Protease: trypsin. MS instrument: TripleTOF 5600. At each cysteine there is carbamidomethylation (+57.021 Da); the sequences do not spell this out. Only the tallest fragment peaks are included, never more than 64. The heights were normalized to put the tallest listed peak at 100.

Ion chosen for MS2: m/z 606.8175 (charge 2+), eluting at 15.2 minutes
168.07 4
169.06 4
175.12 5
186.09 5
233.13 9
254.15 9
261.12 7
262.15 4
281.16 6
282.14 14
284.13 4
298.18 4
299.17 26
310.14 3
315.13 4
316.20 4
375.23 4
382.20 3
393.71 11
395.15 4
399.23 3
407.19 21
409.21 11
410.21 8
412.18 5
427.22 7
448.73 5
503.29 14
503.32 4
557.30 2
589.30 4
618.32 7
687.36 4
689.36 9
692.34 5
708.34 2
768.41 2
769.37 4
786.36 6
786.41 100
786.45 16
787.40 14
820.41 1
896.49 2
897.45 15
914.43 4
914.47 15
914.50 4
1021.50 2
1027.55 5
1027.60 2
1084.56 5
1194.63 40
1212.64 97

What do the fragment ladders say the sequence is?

Precursor m/z 606.8175 at 2+ works out to 1211.620 Da neutral mass.

From a start of water plus a proton (19.018), the y ions read from the C-terminal end:
y1 175.12: +156.10 = R
y2 262.15: +87.03 = S
y3 375.23: +113.08 = L/I
y4 503.29: +128.06 = Q
y5 618.32: +115.03 = D
y6 689.36: +71.04 = A
y7 786.41: +97.05 = P
y8 914.47: +128.06 = Q
y9 1027.55: +113.08 = L/I
y10 1084.56: +57.01 = G
MH+ exceeds the last y ion by 128.07, corresponding to Q

Starting from a proton (1.007), the b series reads from the N-terminus:
b2 186.09: +185.08 = a gap consistent with A + N, or G + Q
b3 299.17: +113.08 = L/I
b4 427.22: +128.05 = Q

The assignment is QGLQPADQLSR, and calculation gives its mass as 1211.626 Da. These steps cannot tell L from I.

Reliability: 0.99
What each peak is: 169.06 b2-NH3, 175.12 y1, 186.09 b2, 262.15 y2, 281.16 b3-H2O, 282.14 b3-NH3, 299.17 b3, 315.13 int ADQ, 375.23 y3, 393.71 y7 2+, 409.21 b4-H2O, 410.21 b4-NH3, 412.18 int QPAD, 427.22 b4, 448.73 y8-H2O 2+, 503.29 y4, 618.32 y5, 689.36 y6, 692.34 b7-H2O, 768.41 y7-H2O, 769.37 y7-NH3, 786.41 y7, 897.45 y8-NH3, 914.47 y8, 1021.50 b10-NH3, 1027.55 y9, 1084.56 y10, 1212.64 precursor